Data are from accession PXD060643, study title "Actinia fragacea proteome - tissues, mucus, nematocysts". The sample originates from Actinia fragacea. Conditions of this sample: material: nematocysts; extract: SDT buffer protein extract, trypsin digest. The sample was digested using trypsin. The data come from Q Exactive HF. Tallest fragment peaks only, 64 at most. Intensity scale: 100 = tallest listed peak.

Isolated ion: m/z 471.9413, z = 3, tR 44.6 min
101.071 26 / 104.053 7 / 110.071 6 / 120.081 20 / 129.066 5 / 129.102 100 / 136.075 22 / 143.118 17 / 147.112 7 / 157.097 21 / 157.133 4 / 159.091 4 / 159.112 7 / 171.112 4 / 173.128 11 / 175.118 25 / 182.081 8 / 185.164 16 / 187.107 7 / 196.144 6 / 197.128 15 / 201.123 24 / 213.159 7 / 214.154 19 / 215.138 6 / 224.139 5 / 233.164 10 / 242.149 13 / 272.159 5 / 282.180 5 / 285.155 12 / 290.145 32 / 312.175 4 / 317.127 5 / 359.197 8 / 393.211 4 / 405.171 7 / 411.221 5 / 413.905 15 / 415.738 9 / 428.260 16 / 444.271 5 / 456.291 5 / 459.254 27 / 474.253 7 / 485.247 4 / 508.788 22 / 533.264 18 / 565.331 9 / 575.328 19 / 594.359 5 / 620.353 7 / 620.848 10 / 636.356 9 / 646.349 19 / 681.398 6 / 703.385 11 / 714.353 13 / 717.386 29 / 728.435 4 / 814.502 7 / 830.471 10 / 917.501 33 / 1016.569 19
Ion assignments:
  101.071 Q immonium
  129.102 a2
  157.097 b2
  159.112 VS-CO internal
  173.128 SL-CO internal
  175.118 y1
  185.164 IV-CO internal
  187.107 VS internal
  201.123 SL internal
  213.159 IV internal
  214.154 QI-CO internal
  242.149 QI internal
  272.159 SLA internal
  285.155 b3
  290.145 y2
  359.197 y6^2
  405.171 y3
  415.738 y7^2
  459.254 y8^2
  508.788 y9^2
  533.264 y4
  565.331 y10^2
  620.353 b12^2
  620.848 y11-NH3^2
  646.349 y5
  717.386 y6
  830.471 y7
  917.501 y8
  1016.569 y9
First choice: GVQIVSLAIKDDR
Certainty: 0.99
Modifications: none | Precursor mass error: +2.4 ppm | Explained intensity: 65% | Bond coverage: 11 of 12 | From protein: Uncharacterized protein LOC116296661 (LOC116296661, A0A6P8I7A6) | Location: 74-86 | Order not shown by the fragments: G1-V2